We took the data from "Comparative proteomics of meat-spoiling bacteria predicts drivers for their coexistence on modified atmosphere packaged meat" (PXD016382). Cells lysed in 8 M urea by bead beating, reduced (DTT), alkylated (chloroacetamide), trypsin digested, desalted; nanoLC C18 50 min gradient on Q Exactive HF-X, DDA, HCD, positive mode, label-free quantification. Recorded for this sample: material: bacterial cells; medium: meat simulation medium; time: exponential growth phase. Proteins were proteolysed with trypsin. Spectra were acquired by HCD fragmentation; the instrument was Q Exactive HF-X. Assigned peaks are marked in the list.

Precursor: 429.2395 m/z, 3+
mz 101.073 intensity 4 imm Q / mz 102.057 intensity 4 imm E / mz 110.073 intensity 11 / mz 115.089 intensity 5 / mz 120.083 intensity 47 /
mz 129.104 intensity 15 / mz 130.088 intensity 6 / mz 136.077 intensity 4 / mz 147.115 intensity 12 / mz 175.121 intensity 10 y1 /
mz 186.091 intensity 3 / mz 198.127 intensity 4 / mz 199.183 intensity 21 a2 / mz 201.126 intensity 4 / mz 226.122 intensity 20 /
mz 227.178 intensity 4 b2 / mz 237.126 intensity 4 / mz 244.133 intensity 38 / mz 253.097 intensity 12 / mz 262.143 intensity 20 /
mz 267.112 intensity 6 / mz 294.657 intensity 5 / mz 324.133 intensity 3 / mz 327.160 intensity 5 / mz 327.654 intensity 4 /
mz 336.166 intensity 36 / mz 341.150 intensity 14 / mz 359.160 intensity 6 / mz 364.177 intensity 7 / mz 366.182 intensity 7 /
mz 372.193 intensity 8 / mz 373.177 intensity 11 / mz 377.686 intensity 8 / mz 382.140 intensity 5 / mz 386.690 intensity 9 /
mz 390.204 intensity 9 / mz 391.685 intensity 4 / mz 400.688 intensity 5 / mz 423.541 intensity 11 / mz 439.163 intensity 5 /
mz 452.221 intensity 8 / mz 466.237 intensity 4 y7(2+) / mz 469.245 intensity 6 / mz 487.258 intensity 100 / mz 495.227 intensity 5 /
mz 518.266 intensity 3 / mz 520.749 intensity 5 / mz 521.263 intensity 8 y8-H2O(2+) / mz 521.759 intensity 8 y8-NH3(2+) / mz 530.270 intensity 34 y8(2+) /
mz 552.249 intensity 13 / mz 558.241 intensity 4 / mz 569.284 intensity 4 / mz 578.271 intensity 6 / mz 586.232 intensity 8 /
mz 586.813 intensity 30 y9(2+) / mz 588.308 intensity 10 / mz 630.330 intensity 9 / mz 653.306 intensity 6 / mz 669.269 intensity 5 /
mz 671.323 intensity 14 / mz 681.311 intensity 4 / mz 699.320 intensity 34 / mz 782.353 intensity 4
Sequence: LLQREENLDR
Posterior probability: 90%
Share of listed intensity explained: 17% | Bonds covered: 4 of 9 | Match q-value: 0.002 | Order not fixed by the main ion series: R4-D9